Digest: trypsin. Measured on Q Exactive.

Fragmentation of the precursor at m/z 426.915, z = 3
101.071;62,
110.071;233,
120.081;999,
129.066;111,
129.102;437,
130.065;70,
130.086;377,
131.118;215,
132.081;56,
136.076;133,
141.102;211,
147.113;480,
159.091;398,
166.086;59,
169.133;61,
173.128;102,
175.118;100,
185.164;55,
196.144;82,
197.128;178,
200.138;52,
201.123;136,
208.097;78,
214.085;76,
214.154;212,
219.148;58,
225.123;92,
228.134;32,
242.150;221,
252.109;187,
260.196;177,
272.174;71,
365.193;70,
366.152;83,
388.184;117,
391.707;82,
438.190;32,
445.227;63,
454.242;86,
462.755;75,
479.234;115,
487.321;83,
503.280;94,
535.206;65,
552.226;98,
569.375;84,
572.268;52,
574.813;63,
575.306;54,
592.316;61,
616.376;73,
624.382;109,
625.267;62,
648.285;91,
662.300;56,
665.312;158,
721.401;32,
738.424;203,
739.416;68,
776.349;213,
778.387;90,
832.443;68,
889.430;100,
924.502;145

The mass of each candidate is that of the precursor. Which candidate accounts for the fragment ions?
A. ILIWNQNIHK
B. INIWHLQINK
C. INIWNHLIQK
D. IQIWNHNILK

Pick D, IQIWNHNILK.

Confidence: confident, 99%
Fragment matches: 147.113 -> y_1, 129.102 -> y_1-18, 159.091 -> imm. W, 130.086 -> y_1-17, 110.071 -> imm. H, 242.150 -> b_2, 214.154 -> a_2, 738.424 -> y_6, 260.196 -> y_2, 924.502 -> y_7, 479.234 -> NHNI internal, 624.382 -> y_5, 889.430 -> b_7-17, 552.226 -> WNHN internal, 225.123 -> b_2-17, 454.242 -> y_7-17^2, 366.152 -> NHN internal, 487.321 -> y_4, 462.755 -> y_7^2, 365.193 -> HNI internal, 574.813 -> y_9-17^2, 101.071 -> imm. Q, 438.190 -> WNH internal, 721.401 -> y_6-17